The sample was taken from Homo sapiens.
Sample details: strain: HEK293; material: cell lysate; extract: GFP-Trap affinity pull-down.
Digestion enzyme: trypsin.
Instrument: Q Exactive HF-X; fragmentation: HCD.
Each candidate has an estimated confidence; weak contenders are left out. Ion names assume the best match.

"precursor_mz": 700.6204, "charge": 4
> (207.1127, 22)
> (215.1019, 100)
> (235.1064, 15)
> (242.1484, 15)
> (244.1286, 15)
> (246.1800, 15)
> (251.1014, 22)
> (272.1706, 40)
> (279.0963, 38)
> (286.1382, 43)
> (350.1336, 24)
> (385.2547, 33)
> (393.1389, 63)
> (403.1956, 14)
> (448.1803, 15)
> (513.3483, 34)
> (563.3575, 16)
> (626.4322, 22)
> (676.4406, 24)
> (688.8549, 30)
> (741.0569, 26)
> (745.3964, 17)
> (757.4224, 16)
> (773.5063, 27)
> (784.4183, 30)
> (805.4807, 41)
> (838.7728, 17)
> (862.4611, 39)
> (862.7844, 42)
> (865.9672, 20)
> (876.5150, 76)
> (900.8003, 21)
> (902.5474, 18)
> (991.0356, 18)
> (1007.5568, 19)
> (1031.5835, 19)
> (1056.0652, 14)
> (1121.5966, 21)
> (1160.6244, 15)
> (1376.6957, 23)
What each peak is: {"272.17": "y2", "385.25": "y3", "513.35": "y4", "626.43": "y5", "773.51": "y6", "902.55": "y7", "1031.58": "y8", "1160.62": "y9", "1376.70": "y11", "688.85": "y11^2", "745.40": "y12^2", "865.97": "y14^2", "991.04": "y16^2", "784.42": "y19^3", "838.77": "y20^3", "862.46": "y21^3", "900.80": "y22^3", "215.10": "b2", "286.14": "b3", "207.11": "internal AY-28", "235.11": "internal AY", "242.15": "internal IQ", "350.13": "internal DAY"}
Proposed peptide: VDAYIQEHLLQISEEEEFLKLPR (confidence 99%)
Molecular formula: C127H199N31O40
Calculated monoisotopic mass: 2798.4491 Da
Cleavages seen: 16 of 22
Protein: Influenza virus NS1A-binding protein (IVNS1ABP, Q9Y6Y0)
Residues: 153-175
Precursor neutral mass: 2798.452 Da
Another precursor seems to contribute: YDNMAELFAVVK/2 at m/z 700.35, with y2 246.18, b2 279.10, b3 393.14, y6 676.44, y7 805.48, y8 876.52, y9 1007.56, y10 1121.60